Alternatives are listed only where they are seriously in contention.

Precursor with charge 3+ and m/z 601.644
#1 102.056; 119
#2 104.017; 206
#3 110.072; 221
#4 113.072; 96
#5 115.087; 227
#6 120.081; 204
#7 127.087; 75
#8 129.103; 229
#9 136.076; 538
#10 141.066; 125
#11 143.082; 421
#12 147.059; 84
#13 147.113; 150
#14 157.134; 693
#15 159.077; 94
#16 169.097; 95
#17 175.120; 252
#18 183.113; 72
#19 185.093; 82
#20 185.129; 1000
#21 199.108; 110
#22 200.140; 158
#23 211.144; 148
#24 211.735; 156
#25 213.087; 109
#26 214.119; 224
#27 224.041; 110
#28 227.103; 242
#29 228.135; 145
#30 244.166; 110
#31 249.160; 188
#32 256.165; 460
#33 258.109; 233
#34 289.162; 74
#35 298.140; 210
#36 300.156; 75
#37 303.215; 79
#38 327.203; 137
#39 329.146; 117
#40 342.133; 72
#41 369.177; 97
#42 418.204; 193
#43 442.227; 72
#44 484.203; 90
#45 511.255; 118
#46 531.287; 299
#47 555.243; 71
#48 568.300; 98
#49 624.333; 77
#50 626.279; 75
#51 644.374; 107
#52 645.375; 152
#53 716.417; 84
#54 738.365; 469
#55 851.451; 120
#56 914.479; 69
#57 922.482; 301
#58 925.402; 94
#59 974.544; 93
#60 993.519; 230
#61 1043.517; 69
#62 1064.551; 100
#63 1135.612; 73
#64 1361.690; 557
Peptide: LAAADPEAAAAIHPNNTR
Match confidence: near certain
Intensity explained: 59%
Backbone bonds with an ion: 11 of 17
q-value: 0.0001
Protein's organism: Bacillus subtilis
Residues the ladder does not order: L1-A2, P6-E7, H13-T17
Ion assignments:
#1 102.056; 119 = immonium E
#2 104.017; 206 = ?
#3 110.072; 221 = immonium H
#4 113.072; 96 = ?
#5 115.087; 227 = internal AA-CO
#6 120.081; 204 = ?
#7 127.087; 75 = ?
#8 129.103; 229 = ?
#9 136.076; 538 = ?
#10 141.066; 125 = ?
#11 143.082; 421 = internal AA
#12 147.059; 84 = ?
#13 147.113; 150 = ?
#14 157.134; 693 = a2
#15 159.077; 94 = ?
#16 169.097; 95 = ?
#17 175.120; 252 = y1
#18 183.113; 72 = ?
#19 185.093; 82 = internal DP-CO
#20 185.129; 1000 = b2
#21 199.108; 110 = internal PE-CO
#22 200.140; 158 = ?
#23 211.144; 148 = ?
#24 211.735; 156 = ?
#25 213.087; 109 = internal DP
#26 214.119; 224 = internal AAA
#27 224.041; 110 = ?
#28 227.103; 242 = internal PE
#29 228.135; 145 = ?
#30 244.166; 110 = ?
#31 249.160; 188 = ?
#32 256.165; 460 = b3
#33 258.109; 233 = internal AAD
#34 289.162; 74 = ?
#35 298.140; 210 = internal PEA
#36 300.156; 75 = ?
#37 303.215; 79 = ?
#38 327.203; 137 = b4
#39 329.146; 117 = internal AAAD
#40 342.133; 72 = ?
#41 369.177; 97 = internal PEAA
#42 418.204; 193 = ?
#43 442.227; 72 = b5
#44 484.203; 90 = ?
#45 511.255; 118 = ?
#46 531.287; 299 = ?
#47 555.243; 71 = ?
#48 568.300; 98 = y11^2
#49 624.333; 77 = ?
#50 626.279; 75 = ?
#51 644.374; 107 = ?
#52 645.375; 152 = ?
#53 716.417; 84 = ?
#54 738.365; 469 = y6
#55 851.451; 120 = y7
#56 914.479; 69 = ?
#57 922.482; 301 = y8
#58 925.402; 94 = ?
#59 974.544; 93 = ?
#60 993.519; 230 = y9
#61 1043.517; 69 = ?
#62 1064.551; 100 = y10
#63 1135.612; 73 = y11
#64 1361.690; 557 = y13

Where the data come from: The sample was obtained from Bacillus subtilis subsp. subtilis str. 168. Experimental condition: strain: 168. Peptides were produced with trypsin as the protease. What were the spectra measured on? Q Exactive.